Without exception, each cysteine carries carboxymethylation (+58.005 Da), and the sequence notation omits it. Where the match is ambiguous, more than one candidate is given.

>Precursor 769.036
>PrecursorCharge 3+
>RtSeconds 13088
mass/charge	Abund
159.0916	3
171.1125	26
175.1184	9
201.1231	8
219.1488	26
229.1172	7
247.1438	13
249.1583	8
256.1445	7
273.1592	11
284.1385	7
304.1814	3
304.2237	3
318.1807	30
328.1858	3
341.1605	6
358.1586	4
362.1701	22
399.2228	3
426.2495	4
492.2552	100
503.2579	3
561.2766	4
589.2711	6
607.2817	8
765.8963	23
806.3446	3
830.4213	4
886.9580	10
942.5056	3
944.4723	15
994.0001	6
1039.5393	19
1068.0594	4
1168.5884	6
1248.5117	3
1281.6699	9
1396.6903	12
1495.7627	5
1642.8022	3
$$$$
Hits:
#1 LYPWGIVEVENQAHCDFVK 60%
Precursor neutral mass: 2304.086 Da
What each peak is: 806.3446: y6, 1248.5117: y10, 1168.5884: b10-H2O, 249.1583: a2, 159.0916: imm(W)

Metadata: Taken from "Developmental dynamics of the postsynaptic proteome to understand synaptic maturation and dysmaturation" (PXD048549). The study covers Callithrix jacchus and Mus musculus. Conditions of this sample: health: normal; time: adult; extract: postsynaptic density fraction. Enzyme: trypsin. Mass spectrometer: Q Exactive HF-X. Fragmentation method: HCD.